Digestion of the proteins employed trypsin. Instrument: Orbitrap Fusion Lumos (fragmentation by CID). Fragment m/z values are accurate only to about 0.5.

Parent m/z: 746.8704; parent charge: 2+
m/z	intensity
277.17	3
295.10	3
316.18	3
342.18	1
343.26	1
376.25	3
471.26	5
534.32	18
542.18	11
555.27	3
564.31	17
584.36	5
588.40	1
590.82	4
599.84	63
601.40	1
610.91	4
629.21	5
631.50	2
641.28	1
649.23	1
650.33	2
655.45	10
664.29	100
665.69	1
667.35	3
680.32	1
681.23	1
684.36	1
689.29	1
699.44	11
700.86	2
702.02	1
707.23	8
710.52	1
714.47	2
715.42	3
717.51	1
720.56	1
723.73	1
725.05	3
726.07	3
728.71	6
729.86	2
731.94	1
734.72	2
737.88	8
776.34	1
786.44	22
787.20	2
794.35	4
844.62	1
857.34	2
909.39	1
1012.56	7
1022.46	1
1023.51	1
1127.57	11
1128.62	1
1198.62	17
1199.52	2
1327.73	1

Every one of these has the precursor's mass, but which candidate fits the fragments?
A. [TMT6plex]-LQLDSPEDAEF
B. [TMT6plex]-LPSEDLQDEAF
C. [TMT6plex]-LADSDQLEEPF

Choice A, [TMT6plex]-LQLDSPEDAEF. Count the b and y ions that match: 14 for A, 4 for B and 2 for C.

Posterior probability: 99%
Explained peaks:
ion	m/z
y2-H2O	277.17
y2	295.10
b2	471.26
b3	584.36
b4	699.44
y6	707.23
precursor-H2O^2	737.88
b5	786.44
y7	794.35
b7	1012.56
b8	1127.57
b8 13C	1128.62
b9	1198.62
b9 13C	1199.52